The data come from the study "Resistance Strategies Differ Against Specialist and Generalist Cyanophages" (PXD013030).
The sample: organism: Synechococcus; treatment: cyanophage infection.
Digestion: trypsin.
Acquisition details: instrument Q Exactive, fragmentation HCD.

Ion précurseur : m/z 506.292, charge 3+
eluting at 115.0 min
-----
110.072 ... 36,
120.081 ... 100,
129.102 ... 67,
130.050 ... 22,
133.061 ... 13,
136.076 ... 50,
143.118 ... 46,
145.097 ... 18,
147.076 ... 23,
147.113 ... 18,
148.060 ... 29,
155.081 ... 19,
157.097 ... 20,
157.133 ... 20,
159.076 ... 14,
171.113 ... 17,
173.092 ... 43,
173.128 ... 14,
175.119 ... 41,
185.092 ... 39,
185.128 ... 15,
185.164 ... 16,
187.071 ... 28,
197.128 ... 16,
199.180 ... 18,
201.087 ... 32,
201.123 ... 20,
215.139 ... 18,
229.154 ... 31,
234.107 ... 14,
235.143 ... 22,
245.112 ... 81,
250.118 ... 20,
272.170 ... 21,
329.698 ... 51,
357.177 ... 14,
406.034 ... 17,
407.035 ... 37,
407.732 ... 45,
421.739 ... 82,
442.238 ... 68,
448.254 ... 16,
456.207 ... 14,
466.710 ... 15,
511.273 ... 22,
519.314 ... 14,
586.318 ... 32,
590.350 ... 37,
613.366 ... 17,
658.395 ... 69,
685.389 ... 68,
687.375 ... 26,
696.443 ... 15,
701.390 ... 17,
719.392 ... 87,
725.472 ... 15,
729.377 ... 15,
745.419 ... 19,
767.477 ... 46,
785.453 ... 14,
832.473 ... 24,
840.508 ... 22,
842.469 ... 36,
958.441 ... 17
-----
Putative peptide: TKDLQVIEATATVK
Match probability: 0.99
Modifications: none
Share of listed intensity explained: 23%
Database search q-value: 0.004
Neutral mass: 1515.854 Da
Order taken from the database: T1-D3, L4-Q5, T10-V13
Identified fragments:
y7	719.392
b6	685.389
y1-H2O	129.102
b3²⁺	173.092
y6	590.350
b5	586.318
y2-NH3	229.154
y8	832.473
y4-NH3²⁺	201.123
y1	147.113
y5	519.314
internal DLQ	357.177